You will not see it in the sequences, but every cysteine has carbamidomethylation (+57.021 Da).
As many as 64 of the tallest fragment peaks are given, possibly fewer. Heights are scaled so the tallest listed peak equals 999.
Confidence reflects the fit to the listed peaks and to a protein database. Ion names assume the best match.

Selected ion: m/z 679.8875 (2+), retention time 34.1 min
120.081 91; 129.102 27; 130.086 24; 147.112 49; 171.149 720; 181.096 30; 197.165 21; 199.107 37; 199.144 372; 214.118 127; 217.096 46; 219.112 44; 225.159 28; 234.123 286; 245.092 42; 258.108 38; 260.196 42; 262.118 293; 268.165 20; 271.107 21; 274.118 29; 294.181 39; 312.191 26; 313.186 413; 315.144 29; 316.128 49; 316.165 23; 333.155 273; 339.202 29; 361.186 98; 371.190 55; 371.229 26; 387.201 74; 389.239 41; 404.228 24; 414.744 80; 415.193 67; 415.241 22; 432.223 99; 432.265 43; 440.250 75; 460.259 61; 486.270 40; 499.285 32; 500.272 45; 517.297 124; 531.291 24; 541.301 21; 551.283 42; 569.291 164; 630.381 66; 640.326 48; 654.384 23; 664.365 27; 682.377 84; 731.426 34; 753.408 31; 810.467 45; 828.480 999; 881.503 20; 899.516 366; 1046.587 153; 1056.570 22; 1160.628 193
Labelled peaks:
m/z 147.112: y1 +K
m/z 260.196: y2 +I
m/z 389.239: y3 +E
m/z 517.297: y4 +Q
m/z 630.381: y5 +I
m/z 731.426: y6 +T
m/z 828.480: y7 +P
m/z 414.744: y7++
m/z 899.516: y8 +A
m/z 1046.587: y9 +F
m/z 1160.628: y10 +N
m/z 199.144: b2 +VV
m/z 313.186: b3 +N
m/z 460.259: b4 +F
m/z 531.291: b5 +A
m/z 129.102: y1-H2O
m/z 130.086: y1-NH3
m/z 371.229: y3-H2O
m/z 499.285: y4-H2O
m/z 500.272: y4-NH3
m/z 810.467: y7-H2O
m/z 881.503: y8-H2O
m/z 171.149: a2
m/z 181.096: internal-PT-H2O
m/z 199.107: internal-PT
m/z 214.118: internal-VN
m/z 219.112: internal-FA
m/z 234.123: internal-NF-CO
m/z 258.108: internal-QE
m/z 262.118: internal-NF
m/z 294.181: internal-PTI-H2O
m/z 312.191: internal-PTI
m/z 316.165: internal-FAP
m/z 333.155: internal-NFA
m/z 361.186: internal-VNF
m/z 371.190: internal-IQE
m/z 432.223: internal-VNFA
m/z 440.250: internal-PTIQ
m/z 569.291: internal-PTIQE
m/z 682.377: internal-PTIQEI
m/z 120.081: immonium F
Peptide candidates:
#1 VVNFAPTIQEIK - 0.99
Mass error: -0.1 ppm | Bonds covered: 10 of 11 | Neutral mass: 1357.760 Da

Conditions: Origin (species): Homo sapiens. The sample: material: urine; clinical group: healthy; extract: protein fraction (ultrafiltration retentate, digested); fraction: fraction 3-5; method: LC-MS/MS, Q Exactive. Fragmentation type: HCD.